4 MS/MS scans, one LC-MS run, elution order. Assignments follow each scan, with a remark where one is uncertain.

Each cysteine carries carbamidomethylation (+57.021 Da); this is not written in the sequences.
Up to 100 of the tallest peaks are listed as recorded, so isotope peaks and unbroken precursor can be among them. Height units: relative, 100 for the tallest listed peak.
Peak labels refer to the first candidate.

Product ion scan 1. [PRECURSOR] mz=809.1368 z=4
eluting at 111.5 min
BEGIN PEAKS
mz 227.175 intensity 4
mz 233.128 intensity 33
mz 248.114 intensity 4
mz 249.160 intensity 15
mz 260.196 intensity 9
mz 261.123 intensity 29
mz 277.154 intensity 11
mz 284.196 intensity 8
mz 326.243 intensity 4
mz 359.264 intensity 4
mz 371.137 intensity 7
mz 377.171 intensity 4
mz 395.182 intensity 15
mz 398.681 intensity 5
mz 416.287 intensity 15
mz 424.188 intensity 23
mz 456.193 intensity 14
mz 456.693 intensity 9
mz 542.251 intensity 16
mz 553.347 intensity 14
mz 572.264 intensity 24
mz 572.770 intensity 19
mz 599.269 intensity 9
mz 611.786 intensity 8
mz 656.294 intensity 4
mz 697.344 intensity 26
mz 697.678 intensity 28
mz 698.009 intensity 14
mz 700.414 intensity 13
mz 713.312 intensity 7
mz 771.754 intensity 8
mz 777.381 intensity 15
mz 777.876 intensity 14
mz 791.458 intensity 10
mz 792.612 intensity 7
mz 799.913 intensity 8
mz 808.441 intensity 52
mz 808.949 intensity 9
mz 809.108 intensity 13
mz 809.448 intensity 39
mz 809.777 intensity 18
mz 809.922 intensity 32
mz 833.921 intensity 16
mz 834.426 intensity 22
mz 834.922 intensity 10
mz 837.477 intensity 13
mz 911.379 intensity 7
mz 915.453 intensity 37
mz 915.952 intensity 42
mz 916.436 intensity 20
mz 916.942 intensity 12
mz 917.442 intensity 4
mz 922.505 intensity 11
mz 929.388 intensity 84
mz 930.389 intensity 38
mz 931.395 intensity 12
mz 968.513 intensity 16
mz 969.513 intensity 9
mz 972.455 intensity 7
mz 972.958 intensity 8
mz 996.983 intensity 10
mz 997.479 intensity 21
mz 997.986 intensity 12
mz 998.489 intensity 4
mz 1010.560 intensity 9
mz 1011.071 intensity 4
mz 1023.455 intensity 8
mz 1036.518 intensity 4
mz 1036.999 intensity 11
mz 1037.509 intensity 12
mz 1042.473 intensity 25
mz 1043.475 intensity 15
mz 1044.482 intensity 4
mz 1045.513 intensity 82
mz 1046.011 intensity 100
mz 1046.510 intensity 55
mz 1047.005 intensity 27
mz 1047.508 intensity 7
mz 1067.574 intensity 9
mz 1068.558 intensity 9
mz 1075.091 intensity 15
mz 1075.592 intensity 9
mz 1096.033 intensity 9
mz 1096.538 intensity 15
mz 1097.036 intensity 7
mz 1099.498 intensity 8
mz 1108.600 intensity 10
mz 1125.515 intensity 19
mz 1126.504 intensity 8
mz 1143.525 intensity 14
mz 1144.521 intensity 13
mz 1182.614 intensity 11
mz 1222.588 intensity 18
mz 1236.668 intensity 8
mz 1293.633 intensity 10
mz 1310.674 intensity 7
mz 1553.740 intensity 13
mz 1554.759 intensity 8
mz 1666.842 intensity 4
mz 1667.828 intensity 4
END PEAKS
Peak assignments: y2 (260.196), y3 (359.264), y4 (416.287), y5 (553.347), y6 (700.414), y7 (837.477), y8 (968.513), y9 (1067.574), y10 (1182.614), y11 (1310.674), y13 (1553.740), y13++ (777.381), y14 (1666.842), y14++ (833.921), y15++ (915.453), y16++ (996.983), y17++ (1045.513), y17+++ (697.344), y18++ (1096.033), b3 (395.182), b4 (542.251), b5 (599.269), b6 (656.294), b7 (713.312), b9 (929.388), b10 (1042.473), b11 (1143.525), b11++ (572.264), y11-NH3 (1293.633), y17-NH3++ (1036.999), b3-H2O (377.171), b8-H2O++ (398.681), b9-H2O (911.379), b9-H2O++ (456.193), b11-H2O (1125.515), b12-H2O++ (611.786), internal-PY-CO (233.128), internal-YL-CO (249.160), internal-PY (261.123), internal-YL (277.154), internal-PYY (424.188), b9-H2O++ isotope (456.693), b11++ isotope (572.770), y17+++ isotope (697.678), y17+++ 2nd isotope (698.009), y13++ isotope (777.876), y14++ isotope (834.426), y14++ 2nd isotope (834.922), y15++ isotope (915.952), b9 isotope (930.389), b9 2nd isotope (931.395), y8 isotope (969.513), y16++ isotope (997.479), y16++ 2nd isotope (997.986), y16++ 3rd isotope (998.489), y17-NH3++ isotope (1037.509), b10 isotope (1043.475), b10 2nd isotope (1044.482), y17++ isotope (1046.011), y17++ 2nd isotope (1046.510), y17++ 3rd isotope (1047.005), y18++ isotope (1096.538), y18++ 2nd isotope (1097.036), b11 isotope (1144.521)
ID: HAWFGGGTDLTPYYLNEQDVMHFHGVLK as its M+1 isotope [99%]
From protein: coproporphyrinogen oxidase (NEMVEDRAFT_v1g229388, A7S4S5)
Measured neutral mass: 3232.518 Da (M+1 peak)
Order taken from the database: H1-W3, T8-D9, N16-E17, L27-K28

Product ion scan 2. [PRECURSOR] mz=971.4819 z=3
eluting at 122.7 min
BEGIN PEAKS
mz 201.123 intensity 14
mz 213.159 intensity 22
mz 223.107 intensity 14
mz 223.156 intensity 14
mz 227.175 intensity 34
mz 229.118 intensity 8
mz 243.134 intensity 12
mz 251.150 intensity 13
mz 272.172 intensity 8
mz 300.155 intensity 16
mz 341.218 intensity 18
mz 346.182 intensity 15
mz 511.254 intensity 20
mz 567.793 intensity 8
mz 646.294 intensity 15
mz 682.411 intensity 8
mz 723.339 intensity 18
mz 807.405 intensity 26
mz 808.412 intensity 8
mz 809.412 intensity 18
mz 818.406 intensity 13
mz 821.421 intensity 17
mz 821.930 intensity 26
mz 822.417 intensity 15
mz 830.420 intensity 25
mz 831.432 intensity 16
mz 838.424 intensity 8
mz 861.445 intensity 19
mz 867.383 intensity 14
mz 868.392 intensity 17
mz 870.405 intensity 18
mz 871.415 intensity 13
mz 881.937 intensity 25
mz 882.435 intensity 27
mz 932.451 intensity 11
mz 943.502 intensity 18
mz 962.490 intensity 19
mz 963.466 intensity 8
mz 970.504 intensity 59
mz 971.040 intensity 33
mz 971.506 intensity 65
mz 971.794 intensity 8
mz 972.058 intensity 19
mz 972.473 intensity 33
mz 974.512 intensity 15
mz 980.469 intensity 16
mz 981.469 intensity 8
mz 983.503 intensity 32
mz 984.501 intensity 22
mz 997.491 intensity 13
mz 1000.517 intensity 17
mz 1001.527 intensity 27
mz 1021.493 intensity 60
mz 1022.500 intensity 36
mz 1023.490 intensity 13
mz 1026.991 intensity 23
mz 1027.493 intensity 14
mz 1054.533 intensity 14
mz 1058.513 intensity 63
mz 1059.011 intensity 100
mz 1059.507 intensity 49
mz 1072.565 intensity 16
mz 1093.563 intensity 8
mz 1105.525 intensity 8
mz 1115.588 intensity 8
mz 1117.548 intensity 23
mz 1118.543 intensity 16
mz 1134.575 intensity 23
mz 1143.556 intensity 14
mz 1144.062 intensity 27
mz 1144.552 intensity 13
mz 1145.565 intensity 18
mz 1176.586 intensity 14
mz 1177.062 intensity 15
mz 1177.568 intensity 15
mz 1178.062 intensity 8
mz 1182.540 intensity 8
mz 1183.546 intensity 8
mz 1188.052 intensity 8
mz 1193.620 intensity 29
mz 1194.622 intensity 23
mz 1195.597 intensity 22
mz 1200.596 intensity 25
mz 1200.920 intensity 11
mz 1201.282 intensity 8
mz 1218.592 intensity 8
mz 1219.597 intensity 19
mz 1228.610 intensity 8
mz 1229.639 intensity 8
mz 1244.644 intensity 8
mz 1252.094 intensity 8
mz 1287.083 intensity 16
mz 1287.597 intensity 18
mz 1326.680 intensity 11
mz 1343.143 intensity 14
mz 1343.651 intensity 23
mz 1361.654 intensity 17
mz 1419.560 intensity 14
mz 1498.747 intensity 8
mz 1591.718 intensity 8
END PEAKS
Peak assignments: y8 (861.445), y17++ (983.503), y19++ (1105.525), y23++ (1343.143), b2 (227.175), b20++ (1177.062), b20++ isotope (1177.568), b20++ 2nd isotope (1178.062), y23++ isotope (1343.651)
ID: LILAQYDENQKFEEESLCAAIEGLK as its M+1 isotope [55%]
Measured neutral mass: 2911.424 Da (M+1 peak)

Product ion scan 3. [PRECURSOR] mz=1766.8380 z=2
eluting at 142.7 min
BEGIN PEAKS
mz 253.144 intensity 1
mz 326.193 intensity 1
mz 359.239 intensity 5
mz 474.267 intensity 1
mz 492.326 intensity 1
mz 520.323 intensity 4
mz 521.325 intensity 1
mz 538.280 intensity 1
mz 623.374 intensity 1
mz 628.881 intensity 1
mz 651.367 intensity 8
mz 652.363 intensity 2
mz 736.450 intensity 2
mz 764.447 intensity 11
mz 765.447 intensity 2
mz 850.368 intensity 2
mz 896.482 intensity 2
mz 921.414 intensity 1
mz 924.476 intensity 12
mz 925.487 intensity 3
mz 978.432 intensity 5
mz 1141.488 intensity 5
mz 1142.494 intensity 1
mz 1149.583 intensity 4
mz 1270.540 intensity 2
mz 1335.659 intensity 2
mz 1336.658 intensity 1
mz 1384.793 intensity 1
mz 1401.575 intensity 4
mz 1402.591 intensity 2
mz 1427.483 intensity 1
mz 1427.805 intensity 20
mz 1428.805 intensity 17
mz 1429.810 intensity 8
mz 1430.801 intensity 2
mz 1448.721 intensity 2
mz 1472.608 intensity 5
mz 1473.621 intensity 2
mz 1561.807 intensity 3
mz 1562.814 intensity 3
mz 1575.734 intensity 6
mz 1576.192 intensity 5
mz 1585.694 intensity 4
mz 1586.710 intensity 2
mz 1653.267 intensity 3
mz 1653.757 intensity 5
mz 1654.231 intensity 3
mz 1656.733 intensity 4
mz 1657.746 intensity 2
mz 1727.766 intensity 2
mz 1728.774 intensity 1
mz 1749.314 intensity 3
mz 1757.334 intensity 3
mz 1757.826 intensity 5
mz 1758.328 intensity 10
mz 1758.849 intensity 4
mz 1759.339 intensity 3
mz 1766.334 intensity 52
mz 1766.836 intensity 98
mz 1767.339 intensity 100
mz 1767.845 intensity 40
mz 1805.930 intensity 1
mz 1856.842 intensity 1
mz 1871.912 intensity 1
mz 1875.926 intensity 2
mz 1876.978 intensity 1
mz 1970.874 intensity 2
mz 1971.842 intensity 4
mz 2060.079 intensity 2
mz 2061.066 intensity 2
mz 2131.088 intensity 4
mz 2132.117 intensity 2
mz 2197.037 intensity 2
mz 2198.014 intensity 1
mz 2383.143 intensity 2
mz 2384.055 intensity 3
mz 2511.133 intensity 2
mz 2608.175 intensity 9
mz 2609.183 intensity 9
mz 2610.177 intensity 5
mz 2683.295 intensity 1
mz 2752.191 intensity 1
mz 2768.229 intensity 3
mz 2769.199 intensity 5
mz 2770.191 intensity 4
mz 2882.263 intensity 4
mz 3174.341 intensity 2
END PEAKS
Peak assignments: y3 (359.239), y4 (474.267), y7 (850.368), y8 (921.414), y9 (978.432), y10 (1141.488), y11 (1270.540), y12 (1401.575), y13 (1472.608), y14 (1585.694), y15 (1656.733), y16 (1727.766), y17 (1856.842), y18 (1970.874), y20 (2197.037), y24 (2511.133), y25 (2608.175), y26 (2768.229), y31++ (1653.267), b5 (520.323), b6 (651.367), b7 (764.447), b8 (924.476), b11 (1149.583), b13 (1335.659), b14 (1448.721), b15 (1561.807), b18 (1875.926), b20 (2060.079), b21 (2131.088), a5 (492.326), a7 (736.450), a8 (896.482), prec-H2O++ (1757.334), prec++ (1766.334), b5 isotope (521.325), b7 isotope (765.447), b8 isotope (925.487), y10 isotope (1142.494), b13 isotope (1336.658), y13 isotope (1473.621), b15 isotope (1562.814), y14 isotope (1586.710), y31++ isotope (1653.757), y15 isotope (1657.746), y16 isotope (1728.774), prec-H2O++ isotope (1757.826), prec-H2O++ 2nd isotope (1758.328), prec++ isotope (1766.836), prec++ 2nd isotope (1767.339), prec++ 3rd isotope (1767.845), b20 isotope (2061.066), y25 isotope (2609.183), y25 2nd isotope (2610.177)
ID: LLGVHMICPGAGELINEAALAMEYGASCEDIAR as its M+1 isotope [99%]
From protein: Dihydrolipoyl dehydrogenase (NEMVEDRAFT_v1g177276, A7RFT6)
Measured neutral mass: 3531.661 Da (M+1 peak)
Order taken from the database: G3-H5, G10-A11, G12-E13, S27-E29, I31-R33

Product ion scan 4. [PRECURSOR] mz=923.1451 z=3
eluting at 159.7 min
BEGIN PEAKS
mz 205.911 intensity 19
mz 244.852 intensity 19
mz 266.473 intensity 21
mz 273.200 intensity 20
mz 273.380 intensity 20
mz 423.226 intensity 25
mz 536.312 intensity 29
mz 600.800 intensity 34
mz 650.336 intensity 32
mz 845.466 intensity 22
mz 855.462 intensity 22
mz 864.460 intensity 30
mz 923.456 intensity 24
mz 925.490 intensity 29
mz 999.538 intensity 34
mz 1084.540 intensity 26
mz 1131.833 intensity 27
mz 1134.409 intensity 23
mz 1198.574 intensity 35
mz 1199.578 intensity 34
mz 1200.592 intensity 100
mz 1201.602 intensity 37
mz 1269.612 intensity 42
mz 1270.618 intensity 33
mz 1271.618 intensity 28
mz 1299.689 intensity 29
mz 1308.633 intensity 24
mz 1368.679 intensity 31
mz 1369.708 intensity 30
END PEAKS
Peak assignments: y3 (423.226), y4 (536.312), y7 (864.460), y9 (1084.540), y10 (1198.574), y11 (1269.612), y12 (1368.679), b10 (999.538), b13 (1200.592), b13++ (600.800), b14 (1299.689), b14++ (650.336), y10 isotope (1199.578), b13 isotope (1201.602), y11 isotope (1270.618), y11 2nd isotope (1271.618)
ID: TISAHFSALASGGVVVANGYDNVIEFK as its M+1 isotope [90%]
From protein: 3-keto-disaccharide hydrolase domain-containing protein (NEMVEDRAFT_v1g246689, A7SQ30)
Measured neutral mass: 2766.413 Da (M+1 peak)
Order taken from the database: T1-A10, S11-G13, G19-Y20, D21-V23, E25-K27

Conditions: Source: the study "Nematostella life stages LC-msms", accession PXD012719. Species of origin: Nematostella vectensis. Digestion of the proteins employed trypsin. Data were collected with HCD fragmentation on Q Exactive.